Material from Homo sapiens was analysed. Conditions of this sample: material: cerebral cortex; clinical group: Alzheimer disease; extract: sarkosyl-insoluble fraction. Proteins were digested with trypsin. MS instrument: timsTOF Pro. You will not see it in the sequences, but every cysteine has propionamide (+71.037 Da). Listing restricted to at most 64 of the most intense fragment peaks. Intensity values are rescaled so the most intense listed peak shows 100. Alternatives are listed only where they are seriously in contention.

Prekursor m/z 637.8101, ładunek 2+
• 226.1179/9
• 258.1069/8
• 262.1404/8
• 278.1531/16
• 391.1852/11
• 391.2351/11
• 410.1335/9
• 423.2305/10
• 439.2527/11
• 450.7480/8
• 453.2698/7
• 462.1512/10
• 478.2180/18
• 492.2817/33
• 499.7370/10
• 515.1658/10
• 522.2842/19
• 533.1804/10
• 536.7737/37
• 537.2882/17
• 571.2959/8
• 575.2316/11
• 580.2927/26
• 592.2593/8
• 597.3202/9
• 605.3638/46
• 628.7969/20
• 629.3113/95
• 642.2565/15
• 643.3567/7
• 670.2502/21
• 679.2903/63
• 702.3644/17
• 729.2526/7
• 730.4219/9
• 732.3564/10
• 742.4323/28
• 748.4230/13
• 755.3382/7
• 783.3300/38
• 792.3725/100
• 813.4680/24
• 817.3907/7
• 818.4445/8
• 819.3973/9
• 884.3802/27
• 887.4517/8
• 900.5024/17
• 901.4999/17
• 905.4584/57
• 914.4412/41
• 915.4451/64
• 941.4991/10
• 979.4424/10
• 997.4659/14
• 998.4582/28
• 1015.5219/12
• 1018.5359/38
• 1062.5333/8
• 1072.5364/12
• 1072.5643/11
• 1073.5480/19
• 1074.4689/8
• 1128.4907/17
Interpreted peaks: 278.1531 is y2 | 391.2351 is y3 | 450.7480 is y8^2+ | 462.1512 is b5 | 492.2817 is y4 | 515.1658 is b6-H2O | 533.1804 is b6 | 536.7737 is y10^2+ | 571.2959 is y11-H2O^2+ | 580.2927 is y11^2+ | 605.3638 is y5 | 628.7969 is precursor-H2O^2+ | 670.2502 is b7 | 742.4323 is y6 | 783.3300 is b8 | 813.4680 is y7 | 884.3802 is b9 | 900.5024 is y8 | 901.4999 is y8 isotope | 979.4424 is b10-H2O | 997.4659 is b10 | 1015.5219 is y9 | 1072.5364 is y10 | 1128.4907 is b11
Proposed sequence: DSGDSAHLTLMK
P(correct): 99%
Other possibilities: n/a
PTMs: none
Molecular formula: C52H87N15O20S
Calculated mass: 1273.5973 Da
Precursor error: +6.6 ppm
Intensity explained: 36%
From protein: Glycogenin-1 (GYG1, P46976)
Organism: Homo sapiens
Cleavage: one end was not made by the enzyme
Stretches of unproven order: none